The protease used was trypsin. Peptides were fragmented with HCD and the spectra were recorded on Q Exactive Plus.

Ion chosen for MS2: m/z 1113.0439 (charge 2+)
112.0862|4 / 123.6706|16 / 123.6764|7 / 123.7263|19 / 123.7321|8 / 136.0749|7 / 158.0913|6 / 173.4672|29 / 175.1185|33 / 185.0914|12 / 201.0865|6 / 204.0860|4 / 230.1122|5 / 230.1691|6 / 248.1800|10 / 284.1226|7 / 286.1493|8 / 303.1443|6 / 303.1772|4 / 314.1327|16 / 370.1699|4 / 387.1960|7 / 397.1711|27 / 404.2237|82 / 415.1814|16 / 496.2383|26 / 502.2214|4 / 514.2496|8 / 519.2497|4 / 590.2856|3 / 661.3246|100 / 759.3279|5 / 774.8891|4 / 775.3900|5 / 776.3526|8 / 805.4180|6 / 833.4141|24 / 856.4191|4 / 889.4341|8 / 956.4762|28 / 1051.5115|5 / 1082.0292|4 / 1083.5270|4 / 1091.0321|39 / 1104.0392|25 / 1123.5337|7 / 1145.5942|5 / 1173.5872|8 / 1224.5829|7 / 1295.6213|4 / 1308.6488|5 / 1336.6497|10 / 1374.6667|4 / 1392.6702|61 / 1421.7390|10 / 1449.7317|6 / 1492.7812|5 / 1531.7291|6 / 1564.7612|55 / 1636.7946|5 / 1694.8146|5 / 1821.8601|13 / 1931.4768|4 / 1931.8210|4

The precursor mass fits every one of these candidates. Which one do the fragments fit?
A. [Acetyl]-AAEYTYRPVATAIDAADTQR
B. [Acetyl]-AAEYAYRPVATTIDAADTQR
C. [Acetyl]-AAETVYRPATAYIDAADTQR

Result: C, [Acetyl]-AAETVYRPATAYIDAADTQR. The b and y ions that match come to 15 for A, 15 for B and 25 for C.

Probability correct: 99%
Assignments: [(112.0862, "imm. R-NH3"), (136.0749, "imm. Y"), (158.0913, "y_1-NH3"), (175.1185, "y_1"), (185.0914, "b_2"), (201.0865, "internal-AE"), (230.1122, "internal-TQ"), (286.1493, "y_2-NH3"), (303.1772, "y_2"), (314.1327, "b_3"), (387.1960, "y_3-NH3"), (397.1711, "b_4-H2O"), (404.2237, "y_3"), (415.1814, "b_4"), (496.2383, "b_5-H2O"), (502.2214, "y_4-NH3"), (514.2496, "b_5"), (519.2497, "y_4"), (590.2856, "y_5"), (661.3246, "y_6"), (759.3279, "y_7-NH3"), (774.8891, "y_14 2+"), (775.3900, "y_14 2+ isotope"), (776.3526, "y_7"), (805.4180, "a_7"), (833.4141, "b_7"), (856.4191, "y_15 2+"), (889.4341, "y_8"), (956.4762, "y_17 2+"), (1104.0392, "p-H2O 2+"), (1123.5337, "y_10"), (1145.5942, "a_11"), (1173.5872, "b_11"), (1224.5829, "y_11"), (1295.6213, "y_12"), (1308.6488, "a_12"), (1336.6497, "b_12"), (1374.6667, "y_13-H2O"), (1392.6702, "y_13"), (1421.7390, "a_13"), (1449.7317, "b_13"), (1564.7612, "b_14"), (1694.8146, "y_15-NH3"), (1821.8601, "b_17")]